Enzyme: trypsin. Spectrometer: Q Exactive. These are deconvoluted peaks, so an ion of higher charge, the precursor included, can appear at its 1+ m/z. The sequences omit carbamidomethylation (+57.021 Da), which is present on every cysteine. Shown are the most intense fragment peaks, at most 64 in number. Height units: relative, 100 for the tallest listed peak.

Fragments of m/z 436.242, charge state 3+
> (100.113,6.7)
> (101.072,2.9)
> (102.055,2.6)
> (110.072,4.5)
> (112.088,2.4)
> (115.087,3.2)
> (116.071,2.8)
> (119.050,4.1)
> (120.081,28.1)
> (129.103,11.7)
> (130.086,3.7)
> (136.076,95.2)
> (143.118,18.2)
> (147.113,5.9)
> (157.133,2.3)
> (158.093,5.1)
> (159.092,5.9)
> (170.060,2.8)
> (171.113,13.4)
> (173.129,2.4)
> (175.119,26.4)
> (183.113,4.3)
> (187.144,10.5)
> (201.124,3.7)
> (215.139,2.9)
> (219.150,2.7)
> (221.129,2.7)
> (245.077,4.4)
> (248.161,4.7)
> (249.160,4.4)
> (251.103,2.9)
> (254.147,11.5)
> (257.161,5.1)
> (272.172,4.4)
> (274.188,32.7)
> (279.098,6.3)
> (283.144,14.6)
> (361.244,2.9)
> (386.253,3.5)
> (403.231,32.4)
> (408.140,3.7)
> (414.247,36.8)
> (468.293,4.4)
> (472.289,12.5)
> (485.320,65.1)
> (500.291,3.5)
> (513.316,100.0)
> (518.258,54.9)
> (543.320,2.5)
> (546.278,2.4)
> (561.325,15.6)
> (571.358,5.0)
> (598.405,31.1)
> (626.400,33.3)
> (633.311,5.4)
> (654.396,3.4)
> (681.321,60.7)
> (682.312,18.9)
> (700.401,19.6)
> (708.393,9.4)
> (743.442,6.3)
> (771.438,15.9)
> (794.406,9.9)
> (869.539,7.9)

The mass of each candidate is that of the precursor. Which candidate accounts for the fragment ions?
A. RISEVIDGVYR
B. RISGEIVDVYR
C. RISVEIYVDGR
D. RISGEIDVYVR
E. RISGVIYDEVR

E, sequence RISGVIYDEVR. Matching b and y ions: 1 for A, 2 for B, 1 for C, 3 for D and 10 for E.

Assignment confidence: 99%
Peaks accounted for:
- Imm-E, 102.055
- Imm-R-NH3, 112.088
- Imm-Y, 136.076
- y1-NH3+, 158.093
- internal IS-CO, 173.129
- y1+, 175.119
- internal IS-H2O, 183.113
- internal IS, 201.124
- internal DE, 245.077
- internal YD-CO, 251.103
- b5++, 257.161
- y2+, 274.188
- internal YD, 279.098
- a4+, 386.253
- y3+, 403.231
- internal YDE, 408.140
- b4+, 414.247
- a5+, 485.320
- b5+, 513.316
- y4+, 518.258
- a6+, 598.405
- b6+, 626.400
- y5+, 681.321
- y6+, 794.406